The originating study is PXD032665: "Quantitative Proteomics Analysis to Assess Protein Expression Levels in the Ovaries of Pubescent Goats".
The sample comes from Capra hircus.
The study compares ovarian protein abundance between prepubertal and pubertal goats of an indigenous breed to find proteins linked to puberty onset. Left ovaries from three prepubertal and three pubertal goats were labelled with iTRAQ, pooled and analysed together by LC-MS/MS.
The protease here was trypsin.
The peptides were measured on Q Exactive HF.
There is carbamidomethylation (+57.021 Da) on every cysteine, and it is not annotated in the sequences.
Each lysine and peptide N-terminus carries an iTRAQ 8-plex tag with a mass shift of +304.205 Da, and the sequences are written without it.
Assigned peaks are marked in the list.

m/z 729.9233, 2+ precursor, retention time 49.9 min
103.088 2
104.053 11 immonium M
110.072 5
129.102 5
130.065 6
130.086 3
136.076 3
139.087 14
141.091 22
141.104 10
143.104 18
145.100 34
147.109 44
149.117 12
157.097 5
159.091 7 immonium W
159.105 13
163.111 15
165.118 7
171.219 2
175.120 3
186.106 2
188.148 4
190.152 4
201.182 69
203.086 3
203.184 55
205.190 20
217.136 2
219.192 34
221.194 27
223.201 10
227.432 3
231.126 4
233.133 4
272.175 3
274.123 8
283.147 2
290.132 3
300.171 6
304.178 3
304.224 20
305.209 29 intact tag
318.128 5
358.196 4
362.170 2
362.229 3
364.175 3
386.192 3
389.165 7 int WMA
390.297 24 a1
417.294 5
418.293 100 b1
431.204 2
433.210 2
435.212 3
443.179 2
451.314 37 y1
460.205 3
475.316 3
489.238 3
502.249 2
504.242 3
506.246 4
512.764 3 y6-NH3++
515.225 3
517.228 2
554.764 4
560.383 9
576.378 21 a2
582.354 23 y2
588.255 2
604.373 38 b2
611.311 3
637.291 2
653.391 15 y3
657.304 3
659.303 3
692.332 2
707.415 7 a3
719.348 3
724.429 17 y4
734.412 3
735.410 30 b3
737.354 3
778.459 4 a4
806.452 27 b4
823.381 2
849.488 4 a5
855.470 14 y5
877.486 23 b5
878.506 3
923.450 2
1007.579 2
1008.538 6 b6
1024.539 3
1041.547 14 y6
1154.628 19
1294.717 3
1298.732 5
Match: LWMAAMK, very strong, 99%
Matched intensity: 42% | Bond coverage: 6 of 6 | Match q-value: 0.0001 | Protein match: Glutathione S-transferase omega (LOC102190016, A0A452E5X4) | Protein's organism: Capra hircus | Observed mass: 1457.832 Da